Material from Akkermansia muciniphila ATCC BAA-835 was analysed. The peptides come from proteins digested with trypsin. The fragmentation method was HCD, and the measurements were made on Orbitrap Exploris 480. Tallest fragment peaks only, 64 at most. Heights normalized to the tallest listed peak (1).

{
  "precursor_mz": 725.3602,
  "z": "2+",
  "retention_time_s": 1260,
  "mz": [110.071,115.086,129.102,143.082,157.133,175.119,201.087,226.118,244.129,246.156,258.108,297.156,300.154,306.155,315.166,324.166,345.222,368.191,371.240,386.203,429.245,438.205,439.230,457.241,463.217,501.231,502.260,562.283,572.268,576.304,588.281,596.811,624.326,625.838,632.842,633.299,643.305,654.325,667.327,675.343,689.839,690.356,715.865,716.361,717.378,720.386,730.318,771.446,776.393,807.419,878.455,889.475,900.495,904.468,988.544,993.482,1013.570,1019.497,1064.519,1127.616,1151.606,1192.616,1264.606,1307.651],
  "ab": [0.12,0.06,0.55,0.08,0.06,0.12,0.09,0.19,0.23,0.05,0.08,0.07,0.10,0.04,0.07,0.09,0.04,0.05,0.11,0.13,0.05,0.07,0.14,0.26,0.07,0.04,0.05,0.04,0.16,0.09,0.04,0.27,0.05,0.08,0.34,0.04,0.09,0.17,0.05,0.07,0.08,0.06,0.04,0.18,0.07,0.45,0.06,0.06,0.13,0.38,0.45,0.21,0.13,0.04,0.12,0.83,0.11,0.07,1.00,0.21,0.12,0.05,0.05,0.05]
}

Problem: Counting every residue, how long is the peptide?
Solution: 14 residues long.

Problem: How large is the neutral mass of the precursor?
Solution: 1448.706 Da, obtained as 2 × (m/z − 1.00728).

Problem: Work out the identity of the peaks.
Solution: y1 +R = 175.12; y2 +A = 246.16; y3 +V = 345.22; y6 +PFM = 720.39; y7 +S = 807.42; y8 +A = 878.46; y9 +D = 993.48; y10 +A = 1064.52; y11 +K = 1192.62; y11++ = 596.81; y12 +D = 1307.65; y12++ = 654.33; y13++ +A = 689.84; b2 +AA = 143.08; b3 +D = 258.11; b4 +K = 386.20; b5 +A = 457.24; b6 +D = 572.27; b7 +A = 643.31; b4-H2O = 368.19; b5-H2O = 439.23; a2 = 115.09; a5 = 429.25; parent-H2O++ = 716.36; internal-DK = 244.13; internal-ADK = 315.17

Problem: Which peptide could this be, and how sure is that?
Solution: AADKADASPFMVAR
ID confidence: 0.99
Likely co-fragmented peptide: AEVYVLTKEEGGR, 2+, precursor 725.88. Ions: b2 = 201.09; b3 = 300.15; b4 = 463.22; b5 = 562.28; y6 = 675.34; y7 = 776.39; y8 = 889.48; y9 = 988.54; y10 = 1151.61